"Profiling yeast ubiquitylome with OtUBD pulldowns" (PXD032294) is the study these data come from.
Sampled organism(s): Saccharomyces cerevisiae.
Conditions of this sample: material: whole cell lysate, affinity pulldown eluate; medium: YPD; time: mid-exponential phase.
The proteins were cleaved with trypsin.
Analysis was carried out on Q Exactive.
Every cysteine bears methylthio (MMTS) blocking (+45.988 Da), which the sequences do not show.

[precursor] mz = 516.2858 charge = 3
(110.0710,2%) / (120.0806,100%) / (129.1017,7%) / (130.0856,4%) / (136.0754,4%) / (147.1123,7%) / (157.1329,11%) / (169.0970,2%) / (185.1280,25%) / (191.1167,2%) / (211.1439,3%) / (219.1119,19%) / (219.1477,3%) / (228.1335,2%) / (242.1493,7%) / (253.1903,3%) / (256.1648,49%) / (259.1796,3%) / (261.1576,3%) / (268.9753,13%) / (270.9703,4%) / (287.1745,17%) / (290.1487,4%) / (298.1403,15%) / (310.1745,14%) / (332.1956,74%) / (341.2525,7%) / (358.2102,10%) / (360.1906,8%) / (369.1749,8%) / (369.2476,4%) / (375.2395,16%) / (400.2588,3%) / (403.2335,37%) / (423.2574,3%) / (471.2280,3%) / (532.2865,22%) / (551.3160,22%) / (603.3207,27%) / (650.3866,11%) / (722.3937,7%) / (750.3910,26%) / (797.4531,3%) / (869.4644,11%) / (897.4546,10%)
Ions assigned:
- imm F, 120.0806
- b5, 603.3207
- b6, 750.3910
- y5, 551.3160
- b4, 532.2865
- y2, 310.1745
- y6, 650.3866
- a7, 869.4644
- b7, 897.4546
- internal GAL, 242.1493
- a6, 722.3937
- y1, 147.1123
- y1-H2O, 129.1017
- y1-NH3, 130.0856
- imm Y, 136.0754
- y7, 797.4531
- y3, 423.2574
- internal VGA, 228.1335
Top hit: RFLDAFFVGALYK
Certainty: 99%
Alternative assignments: -
PTMs: none | Matched intensity: 45% | Backbone bonds with an ion: 8 of 12 | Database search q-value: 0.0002 | Species: Saccharomyces cerevisiae | Observed mass: 1545.836 Da